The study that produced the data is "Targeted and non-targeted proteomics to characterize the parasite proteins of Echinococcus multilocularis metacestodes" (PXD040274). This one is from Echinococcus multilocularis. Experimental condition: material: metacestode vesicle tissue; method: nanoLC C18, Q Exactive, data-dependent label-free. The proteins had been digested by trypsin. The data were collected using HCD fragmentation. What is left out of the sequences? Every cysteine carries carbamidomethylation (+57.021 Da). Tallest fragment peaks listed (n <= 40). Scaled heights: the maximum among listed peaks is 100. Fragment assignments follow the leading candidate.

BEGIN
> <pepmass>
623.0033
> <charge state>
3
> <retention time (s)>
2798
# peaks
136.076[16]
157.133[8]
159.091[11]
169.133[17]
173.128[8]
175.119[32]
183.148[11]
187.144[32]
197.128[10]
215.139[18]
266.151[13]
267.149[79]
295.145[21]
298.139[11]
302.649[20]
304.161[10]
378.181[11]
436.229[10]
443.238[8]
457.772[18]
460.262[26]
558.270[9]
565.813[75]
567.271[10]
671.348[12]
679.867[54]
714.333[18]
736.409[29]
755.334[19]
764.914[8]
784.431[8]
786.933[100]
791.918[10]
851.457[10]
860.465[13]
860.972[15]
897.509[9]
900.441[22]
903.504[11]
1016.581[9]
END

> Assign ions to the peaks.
{"786.933": "y13²⁺", "267.149": "a2", "565.813": "y9²⁺", "679.867": "y11²⁺", "175.119": "y1", "187.144": "internal TL-CO", "736.409": "y12²⁺", "460.262": "y3", "295.145": "b2", "215.139": "internal TL", "457.772": "y7²⁺", "860.972": "y14²⁺+i", "860.465": "y14²⁺", "671.348": "y5-NH3", "378.181": "b3-H2O", "197.128": "internal TL-H2O", "851.457": "y14-H2O²⁺", "304.161": "y2", "558.270": "y4-NH3", "897.509": "y7-NH3", "784.431": "y6-NH3", "443.238": "y3-NH3"}

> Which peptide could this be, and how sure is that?
FFTLLDSELLLDRER (prob. 99%)

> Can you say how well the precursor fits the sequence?
Against the calculated m/z of 623.0035, the error is -0.3 ppm.

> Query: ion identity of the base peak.
You are looking at y13²⁺ at m/z 786.933, which corresponds to the last 13 residues (TLLDSELLLDRER), charge 2+.